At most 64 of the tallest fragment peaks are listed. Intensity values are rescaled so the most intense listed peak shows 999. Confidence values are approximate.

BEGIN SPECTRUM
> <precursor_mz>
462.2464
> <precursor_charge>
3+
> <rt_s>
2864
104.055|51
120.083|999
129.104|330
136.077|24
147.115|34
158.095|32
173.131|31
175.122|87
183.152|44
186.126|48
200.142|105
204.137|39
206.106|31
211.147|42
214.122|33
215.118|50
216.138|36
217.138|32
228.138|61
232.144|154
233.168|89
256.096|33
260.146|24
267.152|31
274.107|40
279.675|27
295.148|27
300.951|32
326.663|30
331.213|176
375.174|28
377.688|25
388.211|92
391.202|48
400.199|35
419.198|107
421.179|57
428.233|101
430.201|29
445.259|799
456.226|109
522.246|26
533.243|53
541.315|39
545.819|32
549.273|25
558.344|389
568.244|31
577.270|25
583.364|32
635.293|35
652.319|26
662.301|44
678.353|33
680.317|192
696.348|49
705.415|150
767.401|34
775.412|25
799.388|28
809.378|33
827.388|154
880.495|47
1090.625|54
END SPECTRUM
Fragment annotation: 104.055 [imm M] | 120.083 [imm F] | 158.095 [y(1)-NH3] | 175.122 [y(1)] | 186.126 [internal-NV-CO] | 200.142 [internal-IN-CO] | 214.122 [internal-NV] | 215.118 [y(2)-NH3] | 228.138 [internal-IN] | 232.144 [y(2)] | 256.096 [internal-DSA-H2O] | 260.146 [b(2)] | 267.152 [internal-FF-CO] | 274.107 [internal-DSA] | 279.675 [y(5)++] | 295.148 [internal-FF] | 331.213 [y(3)] | 375.174 [b(3)] | 421.179 [internal-DSAF] | 428.233 [y(4)-NH3] | 445.259 [y(4)] | 533.243 [b(5)] | 541.315 [y(5)-NH3] | 558.344 [y(5)] | 652.319 [a(6)] | 662.301 [b(6)-H2O] | 680.317 [b(6)] | 705.415 [y(6)] | 799.388 [a(7)] | 809.378 [b(7)-H2O] | 827.388 [b(7)]
Plausible peptides:
1. MKDSAFFINVGR, probability 0.95
Chemical formula: C62H97N17O17S | Calculated mass: 1383.6969 Da | Mass error: +14.8 ppm | Cleavages seen: 9 of 11 | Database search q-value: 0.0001 | Precursor neutral mass: 1383.717 Da | Residues whose order the peaks leave open: M1-K2, S4-A5

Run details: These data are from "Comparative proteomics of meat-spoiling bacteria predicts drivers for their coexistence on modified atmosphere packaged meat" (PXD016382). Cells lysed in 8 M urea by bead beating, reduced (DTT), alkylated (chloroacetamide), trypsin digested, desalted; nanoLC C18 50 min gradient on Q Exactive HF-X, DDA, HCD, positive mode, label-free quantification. Conditions of this sample: material: bacterial cells; medium: meat simulation medium; time: exponential growth phase. Cleaved with trypsin. Instrument = Q Exactive HF-X; fragmentation = HCD.